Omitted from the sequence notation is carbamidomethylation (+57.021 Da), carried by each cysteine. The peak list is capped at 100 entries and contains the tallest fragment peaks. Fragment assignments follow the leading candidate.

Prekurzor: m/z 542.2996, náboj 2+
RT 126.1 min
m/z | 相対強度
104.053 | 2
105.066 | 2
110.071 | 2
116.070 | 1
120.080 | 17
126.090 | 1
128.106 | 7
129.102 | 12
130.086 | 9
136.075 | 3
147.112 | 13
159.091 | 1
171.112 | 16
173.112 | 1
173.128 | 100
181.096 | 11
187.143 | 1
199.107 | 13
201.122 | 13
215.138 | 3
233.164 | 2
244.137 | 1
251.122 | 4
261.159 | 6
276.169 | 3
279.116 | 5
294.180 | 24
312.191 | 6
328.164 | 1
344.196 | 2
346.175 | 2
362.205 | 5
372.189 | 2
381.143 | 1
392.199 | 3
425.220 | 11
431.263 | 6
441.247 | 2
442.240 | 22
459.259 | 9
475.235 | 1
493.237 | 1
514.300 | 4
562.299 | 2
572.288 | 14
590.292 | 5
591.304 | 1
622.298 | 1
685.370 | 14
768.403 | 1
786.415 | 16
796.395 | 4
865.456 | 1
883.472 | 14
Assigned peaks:
104.053 → Imm-M
120.080 → Imm-F
129.102 → y1-H2O
130.086 → y1-NH3
147.112 → y1
171.112 → internal PT-CO
173.128 → a2
181.096 → internal PT-H2O
187.143 → internal TL-CO
199.107 → internal PT
201.122 → b2
215.138 → internal TL
233.164 → internal LF-CO
251.122 → internal FM-CO
261.159 → internal LF
276.169 → y2-H2O
279.116 → internal FM
294.180 → y2
312.191 → internal IPT
344.196 → internal TLF-H2O
362.205 → internal TLF
392.199 → internal LFM
425.220 → y3
442.240 → y7(2+)
459.259 → internal PTLF
572.288 → y4
685.370 → y5
768.403 → y6-H2O
786.415 → y6
865.456 → y7-H2O
883.472 → y7
Peptide call: SIPTLFMFK (almost certain, 99%)
Modifications: none | Molecular formula: C53H82N10O12S | Monoisotopic mass: 1082.5834 Da | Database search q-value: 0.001 | Observed mass: 1082.585 Da | Order not shown by the fragments: S1-I2

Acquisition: Digestion was done with trypsin. Note that the data were acquired on Q Exactive with HCD fragmentation.